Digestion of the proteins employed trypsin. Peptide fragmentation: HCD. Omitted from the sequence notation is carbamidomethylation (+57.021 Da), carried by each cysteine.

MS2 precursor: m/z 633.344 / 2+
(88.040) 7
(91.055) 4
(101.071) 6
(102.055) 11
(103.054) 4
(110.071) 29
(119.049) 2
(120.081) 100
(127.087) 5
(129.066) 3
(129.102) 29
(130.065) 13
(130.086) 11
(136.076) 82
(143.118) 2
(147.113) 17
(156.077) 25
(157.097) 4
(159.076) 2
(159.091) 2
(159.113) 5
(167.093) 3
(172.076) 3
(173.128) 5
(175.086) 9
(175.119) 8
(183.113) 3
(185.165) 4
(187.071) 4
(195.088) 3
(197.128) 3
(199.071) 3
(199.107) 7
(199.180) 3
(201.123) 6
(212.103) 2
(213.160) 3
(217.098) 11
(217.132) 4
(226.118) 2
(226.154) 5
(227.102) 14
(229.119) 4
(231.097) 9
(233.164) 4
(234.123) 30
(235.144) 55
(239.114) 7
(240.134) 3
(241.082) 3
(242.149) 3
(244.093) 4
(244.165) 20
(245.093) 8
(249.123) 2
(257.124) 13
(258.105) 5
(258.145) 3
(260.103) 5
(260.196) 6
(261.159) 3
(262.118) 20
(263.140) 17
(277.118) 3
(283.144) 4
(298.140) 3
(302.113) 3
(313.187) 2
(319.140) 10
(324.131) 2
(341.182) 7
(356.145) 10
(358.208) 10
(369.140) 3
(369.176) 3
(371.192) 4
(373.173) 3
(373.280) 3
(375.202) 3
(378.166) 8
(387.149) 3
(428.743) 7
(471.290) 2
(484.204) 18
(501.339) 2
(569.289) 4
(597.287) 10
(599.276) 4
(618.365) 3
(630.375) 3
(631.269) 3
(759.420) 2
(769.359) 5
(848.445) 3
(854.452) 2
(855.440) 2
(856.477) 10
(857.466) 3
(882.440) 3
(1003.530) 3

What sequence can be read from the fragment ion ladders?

Precursor m/z = 633.344, charge = 2+, neutral mass = 1264.673 Da.

Starting from water plus a proton (19.018), the y series reads from the C-terminus:
y1 147.113: +128.095 = K
y2 260.196: +113.083 = L/I
y3 373.280: +113.084 = L/I
y4 501.339: +128.059 = Q
y5 630.375: +129.036 = E
y6 759.420: +129.045 = E
y7 856.477: +97.057 = P
y8 1003.530: +147.053 = F
End of the y ladder to MH+: 262.15 = a gap consistent with V + Y

So far the sequence reads [262.15 Da]FPEEQLLK, with masses in place of the unread parts. Each L may be isoleucine.

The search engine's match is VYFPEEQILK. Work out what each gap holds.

262.15: VY, 262.132 by calculation
Whole peptide: calculated 1264.670 Da, measured 1264.673.

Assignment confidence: 99%
Peak identities: 147.113 -> y1, 260.196 -> y2, 373.280 -> y3, 501.339 -> y4, 630.375 -> y5, 759.420 -> y6, 856.477 -> y7, 428.743 -> y7++, 1003.530 -> y8, 263.140 -> b2, 129.102 -> y1-H2O, 130.086 -> y1-NH3, 235.144 -> a2, 356.145 -> internal PEE, 369.140 -> internal EEQ-H2O, 371.192 -> internal EQI, 387.149 -> internal EEQ, 484.204 -> internal PEEQ, 597.287 -> internal PEEQI, 101.071 -> imm Q, 102.055 -> imm E, 120.081 -> imm F, 136.076 -> imm Y